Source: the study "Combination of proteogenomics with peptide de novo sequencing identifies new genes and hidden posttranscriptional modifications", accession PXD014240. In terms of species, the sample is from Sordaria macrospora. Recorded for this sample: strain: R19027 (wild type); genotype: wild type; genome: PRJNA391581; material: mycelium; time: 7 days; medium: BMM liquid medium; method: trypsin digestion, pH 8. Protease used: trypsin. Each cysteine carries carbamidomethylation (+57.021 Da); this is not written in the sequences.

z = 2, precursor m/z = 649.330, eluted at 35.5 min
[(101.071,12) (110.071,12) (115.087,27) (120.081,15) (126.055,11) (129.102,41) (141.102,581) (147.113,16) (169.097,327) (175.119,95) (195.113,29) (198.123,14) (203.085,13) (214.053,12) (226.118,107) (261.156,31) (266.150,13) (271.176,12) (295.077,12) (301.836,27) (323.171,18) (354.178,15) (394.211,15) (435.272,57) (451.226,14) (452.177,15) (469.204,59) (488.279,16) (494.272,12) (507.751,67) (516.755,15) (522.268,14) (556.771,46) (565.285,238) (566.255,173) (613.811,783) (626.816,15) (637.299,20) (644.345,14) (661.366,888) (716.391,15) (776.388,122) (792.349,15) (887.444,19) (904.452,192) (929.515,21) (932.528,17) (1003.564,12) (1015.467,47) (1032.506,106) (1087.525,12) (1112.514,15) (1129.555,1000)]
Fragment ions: y1 at 175.119; y3 at 435.272; y5 at 661.366; y6 at 776.388; y7 at 904.452; y8 at 1032.506; y8++ at 516.755; y9 at 1129.555; y9++ at 565.285; y10++ at 613.811; b2 at 169.097; b3 at 266.150; b4 at 394.211; b5 at 522.268; b6 at 637.299; y2-NH3 at 271.176; y5-NH3 at 644.345; y8-NH3 at 1015.467; y8-H2O++ at 507.751; y9-NH3++ at 556.771; a2 at 141.102; a5 at 494.272; internal-PP at 195.113; internal-PQ-CO at 198.123; internal-PQ at 226.118; internal-PPQ at 323.171; internal-PQQ at 354.178; internal-PQQD at 469.204; internal-PPQQD at 566.255; Q immonium at 101.071; F immonium at 120.081
Plausible peptides:
1) APPQQDPEFLR | 0.99
Mods: none; Termini: one end was not made by the enzyme; Order taken from the database: P7-E8, F9-L10